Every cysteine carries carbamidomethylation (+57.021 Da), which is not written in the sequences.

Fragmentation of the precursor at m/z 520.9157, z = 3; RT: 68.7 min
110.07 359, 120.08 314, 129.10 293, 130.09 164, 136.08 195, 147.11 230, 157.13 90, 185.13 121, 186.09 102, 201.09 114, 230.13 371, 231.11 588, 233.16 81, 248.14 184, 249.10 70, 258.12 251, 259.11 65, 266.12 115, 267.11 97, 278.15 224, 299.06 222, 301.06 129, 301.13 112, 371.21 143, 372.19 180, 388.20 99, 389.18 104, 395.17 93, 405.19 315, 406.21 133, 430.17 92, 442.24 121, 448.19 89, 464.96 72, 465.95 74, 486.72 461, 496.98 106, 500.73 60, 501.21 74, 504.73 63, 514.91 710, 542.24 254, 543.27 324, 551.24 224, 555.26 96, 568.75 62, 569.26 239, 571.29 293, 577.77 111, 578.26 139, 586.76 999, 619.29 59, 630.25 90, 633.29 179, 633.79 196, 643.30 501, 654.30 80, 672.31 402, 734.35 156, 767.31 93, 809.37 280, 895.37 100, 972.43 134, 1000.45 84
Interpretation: QFLAEYHEHQMK - very strong, 99%
PTMs: none
Chemical formula: C70H101N19O20S
Theoretical neutral mass: 1559.7191 Da
Precursor mass error: +4.0 ppm
Share of listed intensity explained: 79%
Bond coverage: 10 of 11
Source protein: Serine protease HTRA4 (HTRA4, P83105)
Position in protein: 360-371
Measured neutral mass: 1559.725 Da
What each peak is:
110.07 359 = Imm-H, 120.08 314 = Imm-F, 129.10 293 = y1-H2O+, 130.09 164 = y1-NH3+, 136.08 195 = Imm-Y, 147.11 230 = y1+, 157.13 90 = int. LA-CO, 185.13 121 = int. LA, 186.09 102 = ?, 201.09 114 = int. AE, 230.13 371 = ?, 231.11 588 = ?, 233.16 81 = ?, 248.14 184 = a2+, 249.10 70 = int. HE-H2O, 258.12 251 = b2-H2O+, 259.11 65 = b2-NH3+, 266.12 115 = int. HQ, 267.11 97 = int. HE, 278.15 224 = y2+, 299.06 222 = ?, 301.06 129 = ?, 301.13 112 = int. YH, 371.21 143 = b3-H2O+, 372.19 180 = b3-NH3+, 388.20 99 = y3-H2O+, 389.18 104 = ?, 395.17 93 = int. EHQ, 405.19 315 = y6++, 406.21 133 = y3+, 430.17 92 = int. EYH, 442.24 121 = b4-H2O+, 448.19 89 = ?, 464.96 72 = ?, 465.95 74 = ?, 486.72 461 = y7++, 496.98 106 = ?, 500.73 60 = b8-H2O++, 501.21 74 = int. AEYH, 504.73 63 = ?, 514.91 710 = prec-H2O+++, 542.24 254 = y8-H2O++, 543.27 324 = y4+, 551.24 224 = y8++, 555.26 96 = ?, 568.75 62 = ?, 569.26 239 = b9-H2O++, 571.29 293 = b5-H2O+, 577.77 111 = ?, 578.26 139 = b9++, 586.76 999 = y9++, 619.29 59 = ?, 630.25 90 = ?, 633.29 179 = b10-H2O++, 633.79 196 = b10-H2O++ 13C, 643.30 501 = y10++, 654.30 80 = y5-H2O+, 672.31 402 = y5+, 734.35 156 = b6-H2O+, 767.31 93 = ?, 809.37 280 = y6+, 895.37 100 = ?, 972.43 134 = y7+, 1000.45 84 = b8-H2O+

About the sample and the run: Sample origin: Homo sapiens. Proteolysis was carried out with trypsin. MS2 fragmentation method: HCD.